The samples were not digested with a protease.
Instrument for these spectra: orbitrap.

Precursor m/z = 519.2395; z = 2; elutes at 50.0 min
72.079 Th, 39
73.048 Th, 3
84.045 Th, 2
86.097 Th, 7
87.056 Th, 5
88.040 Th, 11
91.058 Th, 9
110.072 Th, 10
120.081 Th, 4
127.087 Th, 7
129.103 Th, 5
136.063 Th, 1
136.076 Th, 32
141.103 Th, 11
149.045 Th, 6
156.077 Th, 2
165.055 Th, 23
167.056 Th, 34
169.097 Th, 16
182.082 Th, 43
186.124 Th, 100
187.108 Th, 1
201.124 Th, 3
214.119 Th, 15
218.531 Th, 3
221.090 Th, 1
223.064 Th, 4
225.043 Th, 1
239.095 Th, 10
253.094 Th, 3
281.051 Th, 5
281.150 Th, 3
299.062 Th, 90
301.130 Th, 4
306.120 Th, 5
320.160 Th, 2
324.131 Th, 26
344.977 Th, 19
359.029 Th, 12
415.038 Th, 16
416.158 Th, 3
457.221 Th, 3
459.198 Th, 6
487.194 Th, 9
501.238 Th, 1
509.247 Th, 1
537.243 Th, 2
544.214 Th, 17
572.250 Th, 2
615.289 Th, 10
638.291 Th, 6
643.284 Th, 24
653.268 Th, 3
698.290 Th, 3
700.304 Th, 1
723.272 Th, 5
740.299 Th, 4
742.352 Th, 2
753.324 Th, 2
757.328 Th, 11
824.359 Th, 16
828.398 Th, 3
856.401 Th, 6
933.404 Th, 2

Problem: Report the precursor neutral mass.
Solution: 1036.464 Da; that is (m/z − 1.00728) times 2.

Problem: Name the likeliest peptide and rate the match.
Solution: NVADHYGVY
Reliability: 99%
Next best: none close

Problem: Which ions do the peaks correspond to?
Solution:
72.079 imm. V
87.056 a1
88.040 imm. D
110.072 imm. H
136.076 imm. Y
182.082 y1
186.124 a2
214.119 b2
253.094 int. DH
281.150 y2
301.130 int. HY
320.160 y3-H2O
324.131 int. ADH
416.158 int. DHY
457.221 int. HYGV
487.194 int. ADHY
501.238 y4
509.247 a5
537.243 b5
638.291 y5
700.304 b6
740.299 b7-NH3
753.324 y6
757.328 b7
824.359 y7
828.398 a8
856.401 b8

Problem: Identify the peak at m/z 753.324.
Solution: Assignment for m/z 753.324: y6, i.e. the last 6 residues (DHYGVY), charge 1+.

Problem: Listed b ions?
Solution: b2, b5, b6, b7 and b8.

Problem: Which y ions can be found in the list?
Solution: y1, y2, y4, y5, y6 and y7.